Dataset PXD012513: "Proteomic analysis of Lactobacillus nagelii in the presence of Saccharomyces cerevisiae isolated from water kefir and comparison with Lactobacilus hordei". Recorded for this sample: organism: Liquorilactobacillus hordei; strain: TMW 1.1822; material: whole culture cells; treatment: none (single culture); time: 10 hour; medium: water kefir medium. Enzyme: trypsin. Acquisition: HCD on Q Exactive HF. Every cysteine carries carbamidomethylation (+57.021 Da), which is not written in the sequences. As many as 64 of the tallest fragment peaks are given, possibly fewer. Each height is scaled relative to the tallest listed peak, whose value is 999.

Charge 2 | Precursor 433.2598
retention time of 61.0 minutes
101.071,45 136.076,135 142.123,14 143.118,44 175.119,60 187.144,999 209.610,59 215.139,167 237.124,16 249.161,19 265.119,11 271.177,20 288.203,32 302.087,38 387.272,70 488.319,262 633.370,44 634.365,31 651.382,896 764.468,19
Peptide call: TLYTVIR (very strong)
Mods: none
Calculated mass: 864.5069 Da
Precursor mass error: -2.1 ppm
Cleavages seen: 6 of 6
Measured neutral mass: 864.505 Da
Residues the ladder does not order: none
Peak labels: 136.076 immonium Y; 175.119 y1; 187.144 a2; 215.139 b2; 237.124 int. YT-28; 265.119 int. YT; 271.177 y2-17; 288.203 y2; 387.272 y3; 488.319 y4; 633.370 y5-18; 651.382 y5; 764.468 y6